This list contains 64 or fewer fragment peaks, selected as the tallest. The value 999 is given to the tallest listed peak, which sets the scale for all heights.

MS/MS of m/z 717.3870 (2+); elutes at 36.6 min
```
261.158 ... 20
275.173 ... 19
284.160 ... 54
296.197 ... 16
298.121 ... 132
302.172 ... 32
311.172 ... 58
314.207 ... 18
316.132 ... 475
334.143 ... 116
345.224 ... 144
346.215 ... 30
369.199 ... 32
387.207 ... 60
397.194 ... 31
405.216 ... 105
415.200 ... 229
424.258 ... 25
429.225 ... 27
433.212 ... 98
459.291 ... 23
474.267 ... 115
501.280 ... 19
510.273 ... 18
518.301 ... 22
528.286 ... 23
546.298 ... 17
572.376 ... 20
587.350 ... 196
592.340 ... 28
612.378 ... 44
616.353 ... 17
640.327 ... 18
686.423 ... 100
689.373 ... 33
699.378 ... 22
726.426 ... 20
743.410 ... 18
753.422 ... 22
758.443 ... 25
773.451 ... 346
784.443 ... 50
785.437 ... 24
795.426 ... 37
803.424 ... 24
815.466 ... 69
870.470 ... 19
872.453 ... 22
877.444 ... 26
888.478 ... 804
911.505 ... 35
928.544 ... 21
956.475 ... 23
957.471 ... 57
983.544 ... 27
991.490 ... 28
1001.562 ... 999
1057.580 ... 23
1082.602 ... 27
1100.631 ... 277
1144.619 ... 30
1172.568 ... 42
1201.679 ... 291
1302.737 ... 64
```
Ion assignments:
m/z 345.224: y3 +GLR
m/z 474.267: y4 +E
m/z 587.350: y5 +L
m/z 686.423: y6 +V
m/z 773.451: y7 +S
m/z 888.478: y8 +D
m/z 1001.562: y9 +I
m/z 501.280: y9²⁺
m/z 1100.631: y10 +V
m/z 1201.679: y11 +T
m/z 1302.737: y12 +T
m/z 334.143: b3 +MTT
m/z 433.212: b4 +V
m/z 546.298: b5 +I
m/z 870.470: y8-H2O
m/z 983.544: y9-H2O
m/z 592.340: y11-H2O²⁺
m/z 316.132: b3-H2O
m/z 415.200: b4-H2O
m/z 528.286: b5-H2O
m/z 405.216: a4
m/z 518.301: a5
m/z 284.160: int(TTV-H2O)
m/z 296.197: int(TVI-H2O)
m/z 302.172: int(TTV)
m/z 314.207: int(TVI)
Top hit: MTTVIDSVLEGLR (99%)
Modified residues: none; Elemental formula: C61H108N16O21S; Calculated monoisotopic mass: 1432.7596 Da; Mass error: -0.1 ppm; Intensity explained: 79%; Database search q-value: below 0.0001; Neutral mass: 1432.759 Da

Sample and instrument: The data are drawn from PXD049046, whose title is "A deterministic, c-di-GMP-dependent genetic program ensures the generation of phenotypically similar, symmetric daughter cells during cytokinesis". Biological source: Myxococcus xanthus. Sample conditions: material: cells; treatment: biotin 100 µM and cephalexin 35 µg/ml; time: 4 h; medium: 1% CTT liquid medium; extract: streptavidin enrichment of biotinylated proteins, on-bead tryptic digest. The peptides come from proteins digested with trypsin. Run on Orbitrap Exploris 480, fragmented with HCD.